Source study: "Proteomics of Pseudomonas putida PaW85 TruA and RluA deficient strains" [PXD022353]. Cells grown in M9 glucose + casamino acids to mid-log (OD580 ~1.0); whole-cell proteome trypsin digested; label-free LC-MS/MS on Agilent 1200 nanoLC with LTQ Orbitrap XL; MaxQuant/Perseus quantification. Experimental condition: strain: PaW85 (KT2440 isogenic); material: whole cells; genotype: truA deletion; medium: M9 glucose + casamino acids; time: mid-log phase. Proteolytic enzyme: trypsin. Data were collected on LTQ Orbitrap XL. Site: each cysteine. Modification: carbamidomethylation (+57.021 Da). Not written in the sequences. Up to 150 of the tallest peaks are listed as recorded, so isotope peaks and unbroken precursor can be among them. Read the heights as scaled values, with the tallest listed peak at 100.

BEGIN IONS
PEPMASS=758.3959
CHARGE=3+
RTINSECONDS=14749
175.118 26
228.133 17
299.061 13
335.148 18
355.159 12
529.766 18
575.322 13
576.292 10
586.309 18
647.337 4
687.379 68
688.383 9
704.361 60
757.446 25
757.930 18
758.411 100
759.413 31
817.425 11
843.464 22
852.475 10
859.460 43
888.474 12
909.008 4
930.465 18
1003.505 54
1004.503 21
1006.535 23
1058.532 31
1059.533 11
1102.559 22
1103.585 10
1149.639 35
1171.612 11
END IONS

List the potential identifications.
ERVAFTPEQLVDALQQLCR
How sure: 99%
Other possibilities: none close

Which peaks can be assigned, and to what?
704.361 -> b(6), 1003.505 -> y(8), 1058.532 -> b(9), 175.118 -> y(1), 1102.559 -> y(9), 1004.503 -> y(8) iso1, 529.766 -> b(9)²⁺, 930.465 -> b(8), 335.148 -> y(2), 586.309 -> b(10)²⁺, 355.159 -> int(PEQ), 888.474 -> y(7), 1171.612 -> b(10), 817.425 -> y(6), 1059.533 -> b(9) iso1, 576.292 -> y(4)

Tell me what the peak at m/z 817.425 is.
The ion observed at m/z 817.425 is y(6). It represents the last 6 residues (LQQLCR), charge 1+.

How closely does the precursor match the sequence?
m/z (calc) = 758.3951; error = +1.1 ppm.